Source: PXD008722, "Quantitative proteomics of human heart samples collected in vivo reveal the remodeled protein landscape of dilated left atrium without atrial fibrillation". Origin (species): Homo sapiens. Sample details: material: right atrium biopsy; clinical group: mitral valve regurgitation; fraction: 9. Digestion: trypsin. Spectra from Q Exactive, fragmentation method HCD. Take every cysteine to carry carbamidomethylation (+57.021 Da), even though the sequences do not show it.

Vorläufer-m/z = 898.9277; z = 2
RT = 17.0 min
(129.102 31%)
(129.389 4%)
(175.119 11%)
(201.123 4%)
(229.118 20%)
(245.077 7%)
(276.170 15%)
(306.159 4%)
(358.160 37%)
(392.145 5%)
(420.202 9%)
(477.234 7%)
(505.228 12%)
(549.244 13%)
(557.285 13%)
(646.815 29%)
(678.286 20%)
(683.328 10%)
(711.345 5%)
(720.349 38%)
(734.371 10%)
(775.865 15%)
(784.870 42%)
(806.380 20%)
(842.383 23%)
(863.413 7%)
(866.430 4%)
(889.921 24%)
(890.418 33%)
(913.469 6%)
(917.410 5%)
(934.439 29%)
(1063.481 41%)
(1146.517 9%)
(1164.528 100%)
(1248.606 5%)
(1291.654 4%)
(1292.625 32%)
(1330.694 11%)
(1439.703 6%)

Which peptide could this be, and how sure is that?
IDEFKTEQKEENMR - 0.99

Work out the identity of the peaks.
175.119 [y1], 201.123 [a2], 229.118 [b2], 245.077 [int DE], 276.170 [int FK], 306.159 [y2], 358.160 [b3], 392.145 [int DEF], 420.202 [y3], 477.234 [a4], 505.228 [b4], 549.244 [y4], 646.815 [y10^2], 678.286 [y5], 711.345 [y11-H2O^2], 720.349 [y11^2], 734.371 [b6], 775.865 [y12-H2O^2], 784.870 [y12^2], 806.380 [y6], 842.383 [y13^2], 863.413 [b7], 889.921 [precursor-H2O^2], 890.418 [precursor-NH3^2], 917.410 [y7-NH3], 934.439 [y7], 1063.481 [y8], 1146.517 [y9-H2O], 1164.528 [y9], 1248.606 [b10], 1292.625 [y10], 1439.703 [y11]

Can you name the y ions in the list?
y1, y2, y3, y4, y5, y6, y7, y8, y9, y10, y11, y12 and y13.